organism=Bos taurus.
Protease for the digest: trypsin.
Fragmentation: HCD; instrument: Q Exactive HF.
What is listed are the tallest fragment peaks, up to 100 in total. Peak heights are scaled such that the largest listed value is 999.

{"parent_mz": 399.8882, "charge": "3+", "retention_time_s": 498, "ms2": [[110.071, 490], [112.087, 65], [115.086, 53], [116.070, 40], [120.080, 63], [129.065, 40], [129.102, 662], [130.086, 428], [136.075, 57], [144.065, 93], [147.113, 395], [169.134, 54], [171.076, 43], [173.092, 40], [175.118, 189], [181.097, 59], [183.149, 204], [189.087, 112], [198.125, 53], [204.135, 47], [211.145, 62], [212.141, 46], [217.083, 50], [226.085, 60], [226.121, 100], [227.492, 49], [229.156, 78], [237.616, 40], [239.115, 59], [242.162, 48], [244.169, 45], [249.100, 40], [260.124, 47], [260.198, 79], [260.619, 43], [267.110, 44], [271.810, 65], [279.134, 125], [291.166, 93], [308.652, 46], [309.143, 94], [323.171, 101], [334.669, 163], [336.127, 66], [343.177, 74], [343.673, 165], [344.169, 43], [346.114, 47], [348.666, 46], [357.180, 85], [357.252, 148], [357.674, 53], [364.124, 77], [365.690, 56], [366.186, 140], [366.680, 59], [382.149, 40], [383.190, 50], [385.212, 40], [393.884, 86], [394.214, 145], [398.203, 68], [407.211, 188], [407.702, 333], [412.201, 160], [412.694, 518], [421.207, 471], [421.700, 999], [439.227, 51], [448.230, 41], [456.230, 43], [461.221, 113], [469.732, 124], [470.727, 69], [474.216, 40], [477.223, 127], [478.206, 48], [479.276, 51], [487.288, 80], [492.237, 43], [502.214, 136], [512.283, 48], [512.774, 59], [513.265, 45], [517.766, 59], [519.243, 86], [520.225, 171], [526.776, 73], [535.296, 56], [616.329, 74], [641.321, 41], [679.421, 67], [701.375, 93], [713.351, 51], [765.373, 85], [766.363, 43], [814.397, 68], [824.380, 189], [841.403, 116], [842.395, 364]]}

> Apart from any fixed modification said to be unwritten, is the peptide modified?
Yes, it has cyclisation to pyroglutamate on the N-terminus.

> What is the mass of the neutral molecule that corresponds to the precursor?
By the relation M = (m/z − 1.00728) × 3, M is 1196.643 Da.

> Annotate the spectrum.
147.113 -> y1, 260.198 -> y2, 357.252 -> y3, 679.421 -> y6, 226.085 -> b2, 519.243 -> b4, 260.124 -> b4++, 308.652 -> b5++, 713.351 -> b6, 357.180 -> b6++, 841.403 -> b7, 421.207 -> b7++, 469.732 -> b8++, 129.102 -> y1-H2O, 130.086 -> y1-NH3, 535.296 -> y9-NH3++, 346.114 -> b3-NH3, 502.214 -> b4-NH3, 348.666 -> b6-NH3++, 824.380 -> b7-NH3, 412.201 -> b7-H2O++, 412.694 -> b7-NH3++, 461.221 -> b8-NH3++, 517.766 -> b9-NH3++, 393.884 -> precursor-H2O+++, 394.214 -> precursor-NH3+++, 323.171 -> internal-PPQ, 479.276 -> internal-RPPQ, 110.071 -> immonium H, 112.087 -> immonium R-NH3

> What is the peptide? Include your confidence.
1. [Gln->pyro-Glu]-QNHRPPQPLK, probability 0.99

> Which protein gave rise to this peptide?
Carbonic anhydrase (LOC100847874, A0A0A0MP99), residues 244 to 253; number of other genes with the same peptide: 1.

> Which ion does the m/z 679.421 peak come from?
The ion y6 accounts for m/z 679.421: the last 6 residues (PPQPLK), charge 1+.

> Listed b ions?
b2, b4, b5, b6, b7 and b8.

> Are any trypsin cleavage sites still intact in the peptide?
None.